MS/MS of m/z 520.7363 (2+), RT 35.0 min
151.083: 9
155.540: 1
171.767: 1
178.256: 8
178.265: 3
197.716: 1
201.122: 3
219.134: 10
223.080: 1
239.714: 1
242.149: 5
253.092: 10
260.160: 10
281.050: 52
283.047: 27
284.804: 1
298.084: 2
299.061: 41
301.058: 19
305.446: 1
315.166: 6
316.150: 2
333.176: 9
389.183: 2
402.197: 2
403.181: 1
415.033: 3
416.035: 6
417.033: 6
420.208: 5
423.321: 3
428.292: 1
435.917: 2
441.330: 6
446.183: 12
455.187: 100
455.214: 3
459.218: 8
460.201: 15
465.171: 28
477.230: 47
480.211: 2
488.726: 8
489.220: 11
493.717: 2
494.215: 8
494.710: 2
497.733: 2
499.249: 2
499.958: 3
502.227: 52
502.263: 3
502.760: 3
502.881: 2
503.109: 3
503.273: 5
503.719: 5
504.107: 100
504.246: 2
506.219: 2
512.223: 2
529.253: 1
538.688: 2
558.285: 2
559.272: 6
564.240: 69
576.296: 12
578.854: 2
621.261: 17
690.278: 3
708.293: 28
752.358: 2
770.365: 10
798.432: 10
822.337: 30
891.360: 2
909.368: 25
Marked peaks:
219.134,y2
333.176,y3
420.208,y4
477.230,y5
576.296,y6
253.092,b2
465.171,b4
564.240,b5
621.261,b6
708.293,b7
822.337,b8
909.368,b9
455.187,b9++
201.122,y2-H2O
315.166,y3-H2O
316.150,y3-NH3
402.197,y4-H2O
403.181,y4-NH3
459.218,y5-H2O
460.201,y5-NH3
558.285,y6-H2O
559.272,y6-NH3
770.365,y8-H2O
690.278,b7-H2O
891.360,b9-H2O
446.183,b9-H2O++
512.223,p-NH3++
Assignment: HDPDVGSNSL - very high, 99%
Modified residues: none | Elemental formula: C42H65N13O18 | Error: +1.0 ppm | Matched intensity: 51% | Bond coverage: 7 of 9 | Taxon: Homo sapiens | Order not fixed by the main ion series: H1-D2, P3-D4

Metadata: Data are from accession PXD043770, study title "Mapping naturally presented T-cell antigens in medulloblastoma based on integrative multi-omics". The sample was prepared from Homo sapiens. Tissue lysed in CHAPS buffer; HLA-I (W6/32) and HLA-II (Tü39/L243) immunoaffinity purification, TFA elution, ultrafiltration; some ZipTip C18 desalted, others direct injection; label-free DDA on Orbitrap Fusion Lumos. Sample details: material: brain tumor tissue; clinical group: medulloblastoma; extract: HLA class I immunoprecipitation (W6/32). A protease was not used on the sample before the peptides were measured. Fragmentation was carried out by CID, with Orbitrap Fusion Lumos as the instrument.